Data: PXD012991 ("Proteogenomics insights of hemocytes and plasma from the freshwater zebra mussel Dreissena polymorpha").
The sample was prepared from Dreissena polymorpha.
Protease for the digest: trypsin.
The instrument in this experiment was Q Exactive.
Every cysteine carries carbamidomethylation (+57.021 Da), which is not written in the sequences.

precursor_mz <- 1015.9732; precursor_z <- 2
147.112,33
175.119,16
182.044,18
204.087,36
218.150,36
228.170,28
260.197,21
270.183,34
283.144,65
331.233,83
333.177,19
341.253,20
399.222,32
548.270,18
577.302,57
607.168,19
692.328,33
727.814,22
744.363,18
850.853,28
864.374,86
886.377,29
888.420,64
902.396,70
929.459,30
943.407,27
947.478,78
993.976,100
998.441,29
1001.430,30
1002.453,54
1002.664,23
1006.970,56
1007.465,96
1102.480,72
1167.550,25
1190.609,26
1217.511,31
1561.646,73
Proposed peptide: VKLESQEDTHGDDMDALK
Chance of being right: 99%
Not ruled out: none
Chemical formula: C83H135N23O34S; Calculated mass: 2029.9262 Da; Backbone bonds with an ion: 12 of 17; From protein: Superoxide dismutase copper/zinc binding domain-containing protein (DPMN_117744, A0A9D4JL19)
Peak identities:
y_1: 147.112
y_2: 260.197
y_3: 331.233
y_5: 577.302
y_6: 692.328
y_8: 864.374
y_9: 1001.430
y_10: 1102.480
y_11: 1217.511
y_14: 1561.646
y_16(2+): 902.396
b_2: 228.170
b_3: 341.253
b_8: 929.459
b_10: 1167.550
b_13(2+): 727.814
b_15(2+): 850.853
b_16(2+): 886.377
p-18(2+): 1006.970
p-17(2+): 1007.465